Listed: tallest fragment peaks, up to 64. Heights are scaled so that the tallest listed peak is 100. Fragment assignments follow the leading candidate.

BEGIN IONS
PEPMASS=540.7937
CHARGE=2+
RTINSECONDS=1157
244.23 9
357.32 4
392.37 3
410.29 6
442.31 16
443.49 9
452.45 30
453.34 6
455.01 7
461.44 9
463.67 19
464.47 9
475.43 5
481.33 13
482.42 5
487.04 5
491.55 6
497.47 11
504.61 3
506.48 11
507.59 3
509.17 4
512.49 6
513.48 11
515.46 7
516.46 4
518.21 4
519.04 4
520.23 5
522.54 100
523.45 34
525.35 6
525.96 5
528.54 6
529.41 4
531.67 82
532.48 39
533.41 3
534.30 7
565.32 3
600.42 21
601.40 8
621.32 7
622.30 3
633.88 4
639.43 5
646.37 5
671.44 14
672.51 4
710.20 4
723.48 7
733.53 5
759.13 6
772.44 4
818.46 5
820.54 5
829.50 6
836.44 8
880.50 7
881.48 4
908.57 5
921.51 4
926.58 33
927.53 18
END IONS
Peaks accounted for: y4 (442.31) | y6 +GT (600.42) | y7 +A (671.44) | y8 +T (772.44) | y9 +G (829.50) | y10 +P (926.58) | y10^2 (463.67) | b5 (410.29) | b6 +A (481.33) | b8 +GT (639.43) | y5-H2O (525.35) | y10-H2O (908.57) | b7-H2O (520.23) | b8-H2O (621.32) | precursor-H2O^2 (531.67) | b6 13C (482.42) | y6 13C (601.40) | b8-H2O 13C (622.30) | y7 13C (672.51) | y10 13C (927.53)
Sequence: GPPGTAGTPGLR 0.99
Monoisotopic mass: 1079.5724 Da; Mass error: +0.5 ppm; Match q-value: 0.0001; Source protein: Collagen alpha-1(III) chain (Col3a1, P13941); Protein positions: 683-694; Neutral mass: 1079.573 Da

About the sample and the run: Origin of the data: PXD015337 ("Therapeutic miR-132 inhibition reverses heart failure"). Material from Rattus norvegicus was analysed. Recorded for this sample: material: neonatal rat cardiomyocytes, membrane protein fraction. Digestion of the proteins employed trypsin. Mass spectrometer used: Orbitrap Fusion Lumos. Fragment tolerance: 0.5 m/z.